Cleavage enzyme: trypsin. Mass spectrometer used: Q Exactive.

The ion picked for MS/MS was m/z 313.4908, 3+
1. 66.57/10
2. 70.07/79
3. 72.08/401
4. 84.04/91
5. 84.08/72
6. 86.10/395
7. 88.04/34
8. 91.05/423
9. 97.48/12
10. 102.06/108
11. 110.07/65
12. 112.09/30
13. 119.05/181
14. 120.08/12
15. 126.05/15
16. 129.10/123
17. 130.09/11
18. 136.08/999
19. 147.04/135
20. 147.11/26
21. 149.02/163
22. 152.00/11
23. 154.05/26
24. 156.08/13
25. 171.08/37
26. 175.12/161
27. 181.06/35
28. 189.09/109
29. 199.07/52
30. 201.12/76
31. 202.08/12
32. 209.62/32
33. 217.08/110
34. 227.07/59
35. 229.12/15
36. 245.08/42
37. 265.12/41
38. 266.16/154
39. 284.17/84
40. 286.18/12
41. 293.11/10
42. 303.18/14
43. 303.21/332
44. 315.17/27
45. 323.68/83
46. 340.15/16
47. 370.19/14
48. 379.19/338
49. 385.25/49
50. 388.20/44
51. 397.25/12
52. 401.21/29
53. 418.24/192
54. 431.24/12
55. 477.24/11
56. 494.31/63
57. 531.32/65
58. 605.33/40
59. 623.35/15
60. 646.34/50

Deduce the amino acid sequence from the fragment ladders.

In neutral form, the 3+ precursor at m/z 313.4908 has a mass of 937.451 Da.

y ladder, read from the C-terminal end, beginning with water plus a proton (19.018):
y1 175.12: +156.10 = R
y2 303.21: +128.09 = K
y3 418.24: +115.03 = D
y4 531.32: +113.08 = L/I
y5 646.34: +115.02 = D
From the final y ion to the whole peptide (MH+): 292.12 = a mass that would fit E + Y

Partial sequence: {292.12}DLDKR. L stands for leucine or isoleucine, which have the same mass.

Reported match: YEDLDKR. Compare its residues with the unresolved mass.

292.12: YE, 292.106 by calculation
The peptide's calculated mass is 937.451 Da.

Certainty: 99%
Labelled peaks:
E-18 immonium 84.04
K-17 immonium 84.08
L/I immonium 86.10
D immonium 88.04
E immonium 102.06
R-17 immonium 112.09
Y immonium 136.08
y1 175.12
int DL-28 201.12
y3(2+) 209.62
int ED-28 217.08
int ED-18 227.07
int DL 229.12
int ED 245.08
a2 265.12
y4(2+) 266.16
y2-17 286.18
b2 293.11
y2 303.21
y5-17(2+) 315.17
y5(2+) 323.68
y6-18(2+) 379.19
y6(2+) 388.20
y3-17 401.21
y3 418.24
y4 531.32
y5 646.34